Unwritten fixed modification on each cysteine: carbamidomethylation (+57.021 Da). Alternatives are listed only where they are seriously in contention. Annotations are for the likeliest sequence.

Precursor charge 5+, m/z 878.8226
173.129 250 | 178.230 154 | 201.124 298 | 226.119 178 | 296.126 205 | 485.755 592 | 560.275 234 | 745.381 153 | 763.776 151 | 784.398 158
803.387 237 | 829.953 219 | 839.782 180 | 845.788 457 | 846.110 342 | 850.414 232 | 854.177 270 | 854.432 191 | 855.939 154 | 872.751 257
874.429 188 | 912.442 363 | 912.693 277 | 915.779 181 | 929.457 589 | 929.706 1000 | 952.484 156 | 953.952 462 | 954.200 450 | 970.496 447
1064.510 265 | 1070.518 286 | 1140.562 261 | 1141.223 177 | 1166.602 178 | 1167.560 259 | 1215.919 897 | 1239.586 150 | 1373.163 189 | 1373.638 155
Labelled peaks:
a2+: 173.129
b2+: 201.124
y9++: 485.755
b5-H3PO4+: 560.275
y7+: 745.381
y9-H2O+: 952.484
y9+: 970.496
y18++: 1064.510
y28+++: 1070.518
y30+++: 1140.562
y11+: 1166.602
b24-H3PO4++: 1373.638
Candidate: SLFT(ph)EPSEPLPEEPKLEGMAFHHCHKDPVPQSGLSPER
Assignment confidence: very low
Alternative assignments: SLFTEPS(ph)EPLPEEPKLEGMAFHHCHKDPVPQSGLSPER [very low]; S(ph)LFTEPSEPLPEEPKLEGMAFHHCHKDPVPQSGLSPER [very low]
Too few site-determining ions to place the modification firmly.

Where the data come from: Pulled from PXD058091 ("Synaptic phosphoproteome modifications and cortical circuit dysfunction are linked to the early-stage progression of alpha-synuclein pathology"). The material is from Mus musculus. Recorded for this sample: strain: C57; material: sensorimotor cortex homogenate; treatment: alpha-synuclein preformed fibrils; time: 3 months post-injection; extract: phosphopeptide enrichment (PolyMAC). The sample was digested using trypsin. Data were collected with HCD fragmentation on Orbitrap Fusion Lumos.